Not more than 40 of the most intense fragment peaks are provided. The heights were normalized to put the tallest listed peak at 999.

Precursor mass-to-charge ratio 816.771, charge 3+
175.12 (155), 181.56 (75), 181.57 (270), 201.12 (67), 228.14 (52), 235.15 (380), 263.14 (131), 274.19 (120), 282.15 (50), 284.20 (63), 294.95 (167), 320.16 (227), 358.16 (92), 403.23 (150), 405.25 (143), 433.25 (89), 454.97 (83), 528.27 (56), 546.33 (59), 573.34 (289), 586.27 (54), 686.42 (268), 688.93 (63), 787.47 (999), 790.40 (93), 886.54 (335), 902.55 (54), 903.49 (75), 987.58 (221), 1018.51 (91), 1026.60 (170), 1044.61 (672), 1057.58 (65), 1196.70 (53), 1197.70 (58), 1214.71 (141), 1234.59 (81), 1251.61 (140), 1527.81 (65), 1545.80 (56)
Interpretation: YVGLLEDIDSEK[+42.0106]GTVTLK[+42.0106]EVR
Reliability: good
Next best: none close
Formula: C108H178N26O38
Matched intensity: 83%
Bond coverage: 17 of 20
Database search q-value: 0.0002
Species: Saccharomyces cerevisiae
Observed mass: 2447.291 Da
Residues the ladder does not order: Y1-V2, E6-D7, S10-E11
Ion assignments:
y1 175.12
int(TV) 201.12
int(K[+42.0106]G) 228.14
a2 235.15
b2 263.14
y2 274.19
int(LK[+42.0106]) 284.20
b3 320.16
int(LED) 358.16
y3 403.23
a4 405.25
b4 433.25
b5 546.33
y4 573.34
y5 686.42
y6 787.47
b7 790.40
y7 886.54
b8 903.49
y8 987.58
b9 1018.51
y9-H2O 1026.60
y9 1044.61
y10-H2O 1196.70
y10-H2O M+1 1197.70
y10 1214.71
b11 1234.59
y13-H2O 1527.81
y13 1545.80

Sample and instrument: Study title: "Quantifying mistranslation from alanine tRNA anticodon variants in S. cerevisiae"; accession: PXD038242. The sample analysed here came from Saccharomyces cerevisiae. Conditions of this sample: material: cells; medium: medium lacking leucine and uracil. The proteins were cleaved with trypsin. Instrument: Orbitrap Eclipse, HCD.